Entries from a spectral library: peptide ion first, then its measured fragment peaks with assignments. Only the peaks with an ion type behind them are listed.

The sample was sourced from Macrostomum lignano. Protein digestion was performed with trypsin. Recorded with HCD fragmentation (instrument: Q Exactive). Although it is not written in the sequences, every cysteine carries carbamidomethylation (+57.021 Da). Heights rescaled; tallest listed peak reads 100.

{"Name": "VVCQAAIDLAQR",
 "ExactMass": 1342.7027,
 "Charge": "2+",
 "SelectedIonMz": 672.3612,
 "peak_list": [[133.043,100,"immonium C(cam)"],[171.149,42,"a2"],[175.119,36,"y1"],[199.144,18,"b2"],[360.134,19,"int(CQA)"],[487.299,36,"y4"],[602.326,30,"y5"],[715.410,29,"y6"],[786.448,50,"y7"],[840.456,58,"y8-NH3"],[857.486,58,"y8"],[985.543,25,"y9"],[1145.576,27,"y10"]]}
Estimated confidence: 99%

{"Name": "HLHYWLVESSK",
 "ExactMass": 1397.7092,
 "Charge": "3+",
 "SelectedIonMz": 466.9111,
 "peak_list": [[110.072,48,"immonium H"],[129.102,76,"y1-H2O"],[130.087,40,"y1-NH3"],[136.076,76,"immonium Y"],[147.113,74,"y1"],[159.092,100,"immonium W"],[251.150,22,"b2"],[321.177,26,"y3"],[369.180,25,"b5++"],[370.199,51,"b3-H2O"],[388.209,19,"b3"],[450.220,19,"y4"],[549.288,25,"y5"],[662.373,27,"y6"]]}
Estimated confidence: 99%

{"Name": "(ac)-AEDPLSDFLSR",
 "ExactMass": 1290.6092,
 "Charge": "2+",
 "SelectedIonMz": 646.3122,
 "peak_list": [[102.055,62,"immonium E"],[114.055,59,"b1"],[120.081,58,"immonium F"],[175.119,43,"y1"],[183.149,48,"int(PL-CO)"],[211.144,15,"int(PL)"],[227.066,35,"int(ED-H2O)"],[243.098,32,"b2"],[245.077,43,"int(ED)"],[262.150,21,"y2"],[455.176,16,"b4"],[467.752,41,"y8++"],[522.303,37,"y4"],[724.362,70,"y6"],[837.444,25,"y7"],[934.499,100,"y8"]]}
Estimated confidence: 99%